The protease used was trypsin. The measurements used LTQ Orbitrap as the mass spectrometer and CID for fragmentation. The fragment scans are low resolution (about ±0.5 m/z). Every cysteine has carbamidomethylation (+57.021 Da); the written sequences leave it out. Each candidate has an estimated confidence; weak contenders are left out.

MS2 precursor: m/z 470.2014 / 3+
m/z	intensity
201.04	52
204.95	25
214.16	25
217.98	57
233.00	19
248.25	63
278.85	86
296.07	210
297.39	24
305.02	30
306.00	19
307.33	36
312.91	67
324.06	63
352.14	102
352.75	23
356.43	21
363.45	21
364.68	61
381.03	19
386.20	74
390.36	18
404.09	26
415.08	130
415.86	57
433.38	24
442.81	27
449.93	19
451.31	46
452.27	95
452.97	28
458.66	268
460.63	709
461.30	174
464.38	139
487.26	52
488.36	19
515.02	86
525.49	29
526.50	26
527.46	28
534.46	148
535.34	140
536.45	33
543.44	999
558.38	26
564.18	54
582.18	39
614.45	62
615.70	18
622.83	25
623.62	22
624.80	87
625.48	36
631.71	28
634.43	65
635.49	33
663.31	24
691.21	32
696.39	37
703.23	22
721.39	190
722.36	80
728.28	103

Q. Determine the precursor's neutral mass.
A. First m/z − 1.00728, then × 3: 1407.582 Da.

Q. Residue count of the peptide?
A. 13 residues.

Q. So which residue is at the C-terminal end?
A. That is lysine (K).

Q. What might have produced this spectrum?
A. CYGSGGVNSHNEK 99%

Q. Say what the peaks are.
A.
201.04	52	n/a
204.95	25	n/a
214.16	25	n/a
217.98	57	n/a
233.00	19	n/a
248.25	63	n/a
278.85	86	n/a
296.07	210	a2
297.39	24	n/a
305.02	30	n/a
306.00	19	n/a
307.33	36	n/a
312.91	67	n/a
324.06	63	b2
352.14	102	n/a
352.75	23	n/a
356.43	21	n/a
363.45	21	n/a
364.68	61	n/a
381.03	19	n/a
386.20	74	n/a
390.36	18	n/a
404.09	26	n/a
415.08	130	n/a
415.86	57	n/a
433.38	24	n/a
442.81	27	n/a
449.93	19	n/a
451.31	46	n/a
452.27	95	n/a
452.97	28	n/a
458.66	268	n/a
460.63	709	n/a
461.30	174	n/a
464.38	139	parent-H2O+++
487.26	52	n/a
488.36	19	n/a
515.02	86	y10++
525.49	29	n/a
526.50	26	n/a
527.46	28	n/a
534.46	148	n/a
535.34	140	n/a
536.45	33	n/a
543.44	999	y11++
558.38	26	n/a
564.18	54	n/a
582.18	39	b6
614.45	62	n/a
615.70	18	n/a
622.83	25	n/a
623.62	22	n/a
624.80	87	y12++
625.48	36	n/a
631.71	28	n/a
634.43	65	n/a
635.49	33	n/a
663.31	24	n/a
691.21	32	n/a
696.39	37	n/a
703.23	22	n/a
721.39	190	n/a
722.36	80	n/a
728.28	103	y6

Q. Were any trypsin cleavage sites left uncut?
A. No, none.